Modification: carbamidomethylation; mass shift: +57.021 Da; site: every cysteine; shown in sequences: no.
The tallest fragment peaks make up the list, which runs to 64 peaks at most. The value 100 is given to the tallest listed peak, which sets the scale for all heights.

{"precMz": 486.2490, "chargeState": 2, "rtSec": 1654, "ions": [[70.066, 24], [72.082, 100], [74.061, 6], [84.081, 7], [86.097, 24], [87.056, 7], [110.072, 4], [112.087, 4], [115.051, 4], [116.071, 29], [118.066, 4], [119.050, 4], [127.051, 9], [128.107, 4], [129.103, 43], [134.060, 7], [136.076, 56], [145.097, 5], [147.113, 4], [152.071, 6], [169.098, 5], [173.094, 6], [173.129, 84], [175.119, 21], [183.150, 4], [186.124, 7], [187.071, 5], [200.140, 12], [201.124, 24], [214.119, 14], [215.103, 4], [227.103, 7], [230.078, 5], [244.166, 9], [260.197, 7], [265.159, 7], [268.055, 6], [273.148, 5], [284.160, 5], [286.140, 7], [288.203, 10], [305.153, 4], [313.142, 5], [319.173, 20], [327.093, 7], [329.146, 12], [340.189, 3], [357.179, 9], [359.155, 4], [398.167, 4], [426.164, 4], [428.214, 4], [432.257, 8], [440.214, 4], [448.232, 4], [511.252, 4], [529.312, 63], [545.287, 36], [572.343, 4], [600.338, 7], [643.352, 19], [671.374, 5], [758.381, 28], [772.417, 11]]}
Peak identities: 70.066 [Imm-P], 72.082 [Imm-V], 86.097 [Imm-L/I], 87.056 [a(2)], 112.087 [Imm-R-NH3], 115.051 [b(2)], 175.119 [y(1)], 186.124 [a(3)], 214.119 [b(3)], 215.103 [VD internal], 230.078 [DN internal], 265.159 [y(5)++], 319.173 [y(3)], 329.146 [b(4)], 426.164 [b(5)-NH3], 432.257 [y(4)], 440.214 [DNPL internal], 529.312 [y(5)], 643.352 [y(6)], 758.381 [y(7)]
Sequences that fit:
1. GGVDNPLGSR | 0.99
Mods: none | Chemical formula: C39H66N14O15 | Monoisotopic mass: 970.4832 Da | Error: +0.2 ppm | Matched intensity: 43% | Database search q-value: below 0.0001 | From protein: ErfK/YbiS/YcfS/YnhG family protein (Pden_0807, A1B075) | Taxon: Paracoccus denitrificans

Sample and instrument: Organism: Paracoccus denitrificans PD1222. Experimental condition: strain: PD1222; material: cells; time: mid-exponential phase; extract: SDS lysate, tryptic peptides (SP3). The peptides come from proteins digested with trypsin. The instrument was Q Exactive.